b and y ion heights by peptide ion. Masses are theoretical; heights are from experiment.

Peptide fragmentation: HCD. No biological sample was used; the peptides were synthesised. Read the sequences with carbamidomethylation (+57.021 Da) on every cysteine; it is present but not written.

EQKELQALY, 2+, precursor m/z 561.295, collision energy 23
[182.081, 1.000] y1
[295.165, 0.530] y2
[414.217, 0.530] b7++
[470.759, 0.510] b8++
[827.426, 0.470] b7
[940.510, 0.200] b8
[864.483, 0.150] y7
[366.202, 0.130] y3
[756.389, 0.110] b6
[258.108, 0.090] b2
[494.261, 0.090] y4
[628.330, 0.070] b5
[378.698, 0.040] b6++
[515.246, 0.030] b4
[386.203, 0.020] b3
[607.345, 0.020] y5
[496.774, 0.010] y8++

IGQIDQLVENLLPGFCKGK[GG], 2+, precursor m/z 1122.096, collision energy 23
[907.445, 1.000] y7
[1336.747, 0.410] b12
[1223.663, 0.170] b11
[1020.530, 0.130] y8
[1065.554, 0.100] y18++
[867.493, 0.070] b8
[768.425, 0.060] b7
[1247.656, 0.060] y10
[1376.699, 0.060] y11
[527.282, 0.050] b5
[1475.767, 0.050] y12
[606.303, 0.040] y4
[996.536, 0.040] b9
[299.171, 0.030] b3
[318.177, 0.030] y2
[916.472, 0.030] y15++
[1637.890, 0.030] b15

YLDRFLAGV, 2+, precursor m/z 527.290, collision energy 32
[777.425, 1.000] y7
[879.472, 0.850] b7
[175.108, 0.740] y2
[936.494, 0.560] b8
[808.435, 0.540] b6
[118.086, 0.490] y1
[890.509, 0.420] y8
[695.351, 0.240] b5
[548.283, 0.150] b4
[246.145, 0.130] y3
[662.398, 0.130] y6
[277.155, 0.100] b2
[348.179, 0.020] b5++

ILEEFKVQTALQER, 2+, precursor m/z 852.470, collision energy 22
[845.448, 1.000] y7
[944.516, 0.940] y8
[739.386, 0.740] y12++
[859.492, 0.650] b7
[717.389, 0.390] y6
[674.865, 0.380] y11++
[1072.611, 0.380] y9
[795.928, 0.330] y13++
[610.343, 0.310] y10++
[632.329, 0.310] b5
[616.341, 0.250] y5
[760.424, 0.250] b6
[545.304, 0.240] y4
[485.261, 0.230] b4
[1219.679, 0.230] y10
[175.119, 0.210] y1
[432.220, 0.210] y3
[227.175, 0.190] b2
[987.551, 0.170] b8
[304.162, 0.150] y2
[1529.821, 0.120] b13
[356.218, 0.100] b3
[1088.599, 0.100] b9
[1159.636, 0.100] b10
[536.809, 0.090] y9++
[1348.722, 0.080] y11
[1477.765, 0.080] y12
[1272.720, 0.060] b11
[1400.778, 0.050] b12

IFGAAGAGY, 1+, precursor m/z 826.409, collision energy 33
[318.181, 1.000] b3
[239.103, 0.600] y2
[389.218, 0.360] b4
[261.160, 0.340] b2
[438.198, 0.330] y5
[310.140, 0.200] y3
[367.161, 0.200] y4
[517.277, 0.200] b6
[182.081, 0.170] y1
[588.314, 0.160] b7
[460.255, 0.110] b5
[566.257, 0.110] y7
[713.325, 0.050] y8
[645.336, 0.040] b8
[509.235, 0.030] y6

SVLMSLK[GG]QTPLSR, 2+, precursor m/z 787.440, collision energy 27
[1143.648, 1.000] y9
[472.288, 0.850] y4
[943.532, 0.720] y7
[701.394, 0.670] y6
[300.192, 0.620] b3
[694.390, 0.520] y11++
[573.336, 0.470] y5
[1274.688, 0.460] y10
[637.848, 0.380] y10++
[1056.616, 0.380] y8
[187.108, 0.330] b2
[572.328, 0.250] y9++
[1102.593, 0.170] b9
[873.486, 0.150] b7
[175.119, 0.140] y1
[262.151, 0.140] y2
[518.264, 0.120] b5
[1387.773, 0.120] y11
[1001.545, 0.080] b8
[528.812, 0.070] y8++
[631.348, 0.070] b6
[375.235, 0.050] y3
[700.384, 0.050] b12++

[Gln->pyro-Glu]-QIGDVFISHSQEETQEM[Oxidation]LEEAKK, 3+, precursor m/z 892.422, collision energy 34
[397.172, 1.000] b4
[496.240, 0.380] b5
[225.123, 0.280] b2
[275.208, 0.150] y2
[346.245, 0.150] y3
[475.287, 0.150] y4
[147.113, 0.130] y1
[604.330, 0.130] y5
[643.309, 0.130] b6
[282.145, 0.110] b3
[717.414, 0.110] y6
[993.492, 0.090] y8
[864.450, 0.070] y7
[1324.617, 0.070] b12
[497.250, 0.060] y8++
[960.436, 0.050] y16++
[1453.659, 0.050] b13
[1090.512, 0.040] y18++
[1121.551, 0.040] y9
[1222.598, 0.040] y10
[1695.774, 0.040] y14
[848.391, 0.030] y14++
[916.920, 0.030] y15++
[1067.516, 0.030] b10
[1195.574, 0.030] b11
[843.425, 0.020] b8
[1016.978, 0.020] y17++
[1351.641, 0.020] y11
[1480.684, 0.020] y12
[1608.742, 0.020] y13
[561.279, 0.010] y9++
[980.484, 0.010] b9

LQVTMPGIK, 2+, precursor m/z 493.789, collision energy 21
[745.428, 1.000] y7
[242.150, 0.720] b2
[646.359, 0.350] y6
[341.218, 0.130] b3
[414.271, 0.090] y4
[437.247, 0.090] y8++
[545.312, 0.050] y5
[873.486, 0.030] y8
[147.113, 0.020] y1
[442.266, 0.020] b4

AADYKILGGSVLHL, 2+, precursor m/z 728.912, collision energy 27
[269.161, 1.000] y2
[663.364, 0.810] b13++
[682.388, 0.800] y7
[795.472, 0.780] y8
[908.556, 0.680] y9
[662.351, 0.650] b6
[775.435, 0.480] b7
[600.361, 0.440] y11++
[258.108, 0.430] b3
[1188.662, 0.420] b12
[421.172, 0.270] b4
[657.874, 0.220] y12++
[382.245, 0.210] y3
[549.267, 0.210] b5
[1036.651, 0.200] y10
[518.829, 0.160] y10++
[625.367, 0.160] y6
[1075.578, 0.130] b11
[832.456, 0.110] b8
[693.393, 0.060] y13++
[143.081, 0.050] b2
[481.313, 0.050] y4
[976.510, 0.050] b10
[568.345, 0.040] y5
[889.478, 0.030] b9
[1199.715, 0.030] y11
[1314.742, 0.030] y12
[488.759, 0.020] b10++

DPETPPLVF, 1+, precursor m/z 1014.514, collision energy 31
[572.344, 1.000] y5
[475.292, 0.070] y4
[342.130, 0.050] b3
[443.177, 0.040] b4
[849.435, 0.040] b8
[213.087, 0.030] b2
[265.155, 0.020] y2
[540.230, 0.020] b5
[673.392, 0.020] y6
[750.367, 0.010] b7

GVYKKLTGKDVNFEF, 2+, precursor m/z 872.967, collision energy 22
[790.428, 1.000] b14++
[725.906, 0.455] b13++
[652.372, 0.091] b12++
[975.599, 0.091] b9
[1056.500, 0.091] y9
[1169.584, 0.091] y10
[1189.694, 0.091] b11

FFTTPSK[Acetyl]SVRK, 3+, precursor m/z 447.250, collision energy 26
[422.256, 1.000] y7++
[523.304, 0.440] y9++
[843.505, 0.410] y7
[472.780, 0.210] y8++
[596.838, 0.180] y10++
[295.144, 0.090] b2
[489.314, 0.070] y4
[746.452, 0.060] y6
[944.552, 0.040] y8
[373.730, 0.030] y6++
[659.420, 0.030] y5
[147.113, 0.010] y1
[303.214, 0.010] y2
[396.192, 0.010] b3
[402.282, 0.010] y3

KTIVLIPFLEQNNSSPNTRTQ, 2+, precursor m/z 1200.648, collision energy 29
[668.471, 1.000] b6
[555.386, 0.480] b5
[442.302, 0.140] b4
[716.369, 0.130] y6
[866.916, 0.090] y15++
[1732.825, 0.080] y15
[343.234, 0.070] b3
[1246.577, 0.050] y11
[803.401, 0.040] y7
[1025.676, 0.040] b9
[1118.518, 0.040] y10
[1375.620, 0.040] y12
[147.076, 0.030] y1
[890.433, 0.030] y8
[912.592, 0.030] b8
[923.458, 0.030] y16++
[1004.476, 0.030] y9
[1127.613, 0.030] b20++
[230.150, 0.020] b2
[765.523, 0.020] b7
[1136.600, 0.020] y20++
[1154.718, 0.020] b10
[1488.704, 0.020] y13
[404.225, 0.010] y3
[1077.089, 0.010] b19++

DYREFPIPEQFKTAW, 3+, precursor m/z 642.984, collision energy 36
[711.310, 1.000] b5
[921.446, 0.320] b7
[404.685, 0.280] b6++
[503.753, 0.180] y8++
[205.097, 0.170] y1
[505.277, 0.160] y4
[564.241, 0.160] b4
[356.158, 0.130] b5++
[1006.499, 0.130] y8
[652.345, 0.100] y5
[276.134, 0.090] y2
[780.404, 0.090] y6
[808.362, 0.090] b6
[435.199, 0.050] b3
[909.446, 0.050] y7
[1147.542, 0.010] b9